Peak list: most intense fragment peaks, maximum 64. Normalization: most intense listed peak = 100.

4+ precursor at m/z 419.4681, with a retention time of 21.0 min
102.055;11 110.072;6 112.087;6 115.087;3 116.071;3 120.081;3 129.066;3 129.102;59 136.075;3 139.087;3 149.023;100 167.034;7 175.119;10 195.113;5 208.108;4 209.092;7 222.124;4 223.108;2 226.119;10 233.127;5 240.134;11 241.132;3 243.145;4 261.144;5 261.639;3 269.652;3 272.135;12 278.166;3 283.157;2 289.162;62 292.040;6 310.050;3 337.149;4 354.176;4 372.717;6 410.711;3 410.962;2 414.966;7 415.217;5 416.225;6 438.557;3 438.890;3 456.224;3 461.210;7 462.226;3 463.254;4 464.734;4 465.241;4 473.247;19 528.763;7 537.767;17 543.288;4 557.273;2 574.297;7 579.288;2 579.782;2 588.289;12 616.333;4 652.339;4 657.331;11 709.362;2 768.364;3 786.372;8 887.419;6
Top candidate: EKNKTENTRLGDNR (0.99)
PTMs: none | Molecular formula: C66H115N25O26 | Mass error: -0.7 ppm | Share of listed intensity explained: 40% | Backbone bonds with an ion: 10 of 13 | Protein: Filaggrin (FLG, P20930) | Observed mass: 1673.843 Da | Stretches of unproven order: E1-K2, T8-R9, G11-D12
Fragment ions: y1 175.12 | y2 289.16 | y4 461.21 | y5 574.30 | y7^2 416.23 | y8^2 473.25 | y9^2 537.77 | y10^2 588.29 | y11^2 652.34 | y12^2 709.36 | y2-NH3 272.14 | y5-NH3 557.27 | y8-NH3^2 464.73 | y9-H2O^2 528.76 | y10-H2O^2 579.29 | y10-NH3^2 579.78 | b2-H2O 240.13 | b3-H2O 354.18 | a1 102.06 | parent-H2O^4 414.97 | immonium R-NH3 112.09 | parent-H2O^4+i 415.22

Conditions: Sample from Homo sapiens. Digest: trypsin. Fragmented by HCD.